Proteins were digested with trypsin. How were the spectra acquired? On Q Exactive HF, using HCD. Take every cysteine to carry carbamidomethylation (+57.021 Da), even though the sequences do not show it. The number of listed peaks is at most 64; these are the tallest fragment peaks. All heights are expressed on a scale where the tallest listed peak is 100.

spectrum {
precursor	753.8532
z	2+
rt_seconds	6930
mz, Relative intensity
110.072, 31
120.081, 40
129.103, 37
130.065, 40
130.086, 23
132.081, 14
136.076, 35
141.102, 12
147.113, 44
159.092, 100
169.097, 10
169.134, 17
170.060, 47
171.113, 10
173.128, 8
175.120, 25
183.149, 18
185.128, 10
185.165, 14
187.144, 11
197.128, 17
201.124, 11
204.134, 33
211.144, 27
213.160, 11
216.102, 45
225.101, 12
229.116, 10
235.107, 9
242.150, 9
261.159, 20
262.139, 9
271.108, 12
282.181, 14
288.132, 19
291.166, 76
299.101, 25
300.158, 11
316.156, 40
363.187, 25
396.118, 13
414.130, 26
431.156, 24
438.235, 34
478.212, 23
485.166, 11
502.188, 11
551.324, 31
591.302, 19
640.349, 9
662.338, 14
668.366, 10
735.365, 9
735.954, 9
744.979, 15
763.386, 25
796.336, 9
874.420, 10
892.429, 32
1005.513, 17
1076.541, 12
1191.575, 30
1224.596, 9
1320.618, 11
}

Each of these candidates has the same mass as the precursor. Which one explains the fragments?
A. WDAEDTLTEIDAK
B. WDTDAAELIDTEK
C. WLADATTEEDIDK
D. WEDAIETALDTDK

Option D. Per candidate, the matched b and y ions number 4 for A, 2 for B, 3 for C and 14 for D.

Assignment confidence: secure, 99%
What each peak is:
- 147.113: y1
- 262.139: y2
- 363.187: y3
- 478.212: y4
- 591.302: y5
- 662.338: y6
- 763.386: y7
- 892.429: y8
- 1005.513: y9
- 1076.541: y10
- 1191.575: y11
- 1320.618: y12
- 431.156: b3
- 502.188: b4
- 129.103: y1-H2O
- 130.086: y1-NH3
- 874.420: y8-H2O
- 288.132: a2
- 300.158: DAI internal
- 159.092: imm(W)